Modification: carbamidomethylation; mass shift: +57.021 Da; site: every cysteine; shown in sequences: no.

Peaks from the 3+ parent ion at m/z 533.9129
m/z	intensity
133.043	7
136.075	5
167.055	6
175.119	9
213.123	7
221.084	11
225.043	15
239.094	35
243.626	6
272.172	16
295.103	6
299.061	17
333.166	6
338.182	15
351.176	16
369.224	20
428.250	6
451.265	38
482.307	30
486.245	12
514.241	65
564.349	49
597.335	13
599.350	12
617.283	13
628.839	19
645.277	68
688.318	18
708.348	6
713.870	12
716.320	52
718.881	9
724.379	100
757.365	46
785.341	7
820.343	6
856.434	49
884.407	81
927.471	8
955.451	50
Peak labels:
mz,ion
175.119,y1 +R
338.182,y2 +Y
451.265,y3 +L
564.349,y4 +L
724.379,y5 +C
884.407,y6 +C
955.451,y7 +A
351.176,b3 +HGK[Formyl]
514.241,b4 +Y
645.277,b5 +M
716.320,b6 +A
333.166,b3-H2O
486.245,a4
617.283,a5
688.318,a6
133.043,immonium C(cam)
136.075,immonium Y
Proposed sequence: HGK[Formyl]YMACCLLYR
Estimated confidence: more likely than not
Lower-ranked matches: [Formyl]-HGKYMACCLLYR (less likely)
Too few site-determining ions to place the modification firmly.
Observed mass: 1598.717 Da

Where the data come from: Origin (species): Bos taurus. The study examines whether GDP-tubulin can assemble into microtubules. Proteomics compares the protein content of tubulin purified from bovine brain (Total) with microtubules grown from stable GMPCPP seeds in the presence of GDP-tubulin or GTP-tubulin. Sample details: material: purified brain tubulin; treatment: none (purified tubulin). The peptides result from digestion with trypsin. Spectrometer: Q Exactive HF.